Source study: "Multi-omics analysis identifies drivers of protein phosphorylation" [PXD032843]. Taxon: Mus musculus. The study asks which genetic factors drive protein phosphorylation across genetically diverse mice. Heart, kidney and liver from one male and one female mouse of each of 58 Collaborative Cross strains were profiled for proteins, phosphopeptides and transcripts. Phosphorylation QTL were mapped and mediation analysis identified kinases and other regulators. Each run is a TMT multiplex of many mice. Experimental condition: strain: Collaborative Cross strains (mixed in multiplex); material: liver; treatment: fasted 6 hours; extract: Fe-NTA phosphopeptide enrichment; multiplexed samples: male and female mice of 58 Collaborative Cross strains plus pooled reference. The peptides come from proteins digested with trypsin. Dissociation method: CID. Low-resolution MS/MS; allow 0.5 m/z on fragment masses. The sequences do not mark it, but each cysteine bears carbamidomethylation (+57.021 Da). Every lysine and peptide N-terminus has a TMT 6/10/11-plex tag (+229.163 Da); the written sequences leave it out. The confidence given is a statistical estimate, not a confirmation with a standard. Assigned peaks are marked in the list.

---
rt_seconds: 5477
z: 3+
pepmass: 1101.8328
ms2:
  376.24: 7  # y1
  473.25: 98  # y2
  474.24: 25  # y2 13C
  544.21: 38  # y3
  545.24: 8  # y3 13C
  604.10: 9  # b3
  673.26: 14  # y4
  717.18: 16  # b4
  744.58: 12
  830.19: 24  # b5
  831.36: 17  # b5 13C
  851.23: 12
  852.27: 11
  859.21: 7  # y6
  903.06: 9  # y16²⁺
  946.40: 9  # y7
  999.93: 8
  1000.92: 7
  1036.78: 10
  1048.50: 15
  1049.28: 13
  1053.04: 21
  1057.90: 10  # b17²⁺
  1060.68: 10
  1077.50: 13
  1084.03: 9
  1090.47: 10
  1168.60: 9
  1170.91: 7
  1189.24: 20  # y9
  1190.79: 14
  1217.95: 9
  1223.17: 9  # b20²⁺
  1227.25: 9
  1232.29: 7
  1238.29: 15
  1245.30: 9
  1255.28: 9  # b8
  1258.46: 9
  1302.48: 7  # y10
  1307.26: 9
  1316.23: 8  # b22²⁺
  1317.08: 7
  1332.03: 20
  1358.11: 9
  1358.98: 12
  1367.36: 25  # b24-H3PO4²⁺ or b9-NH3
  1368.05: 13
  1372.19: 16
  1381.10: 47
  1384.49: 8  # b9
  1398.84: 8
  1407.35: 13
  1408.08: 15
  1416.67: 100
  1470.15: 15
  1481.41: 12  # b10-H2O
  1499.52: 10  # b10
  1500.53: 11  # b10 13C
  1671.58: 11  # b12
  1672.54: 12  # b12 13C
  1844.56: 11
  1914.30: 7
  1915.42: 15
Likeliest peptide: NPYLLS(ph)EEEDGDGDASIENSDAEAPK
Reliability: high, 95%
Modified residues: phosphorylation on S6
Formula: C130[13C]8H214N31[15N]2O58P
Theoretical neutral mass: 3302.4757 Da
Backbone bonds with an ion: 15 of 25
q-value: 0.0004
Source protein: Ribosome quality control complex subunit NEMF (Nemf, Q8CCP0)
Protein's organism: Mus musculus
Observed mass: 3302.477 Da
Order not shown by the fragments: N1-Y3, S6-E8, G11-D12, G13-S16, E18-N19, D21-A22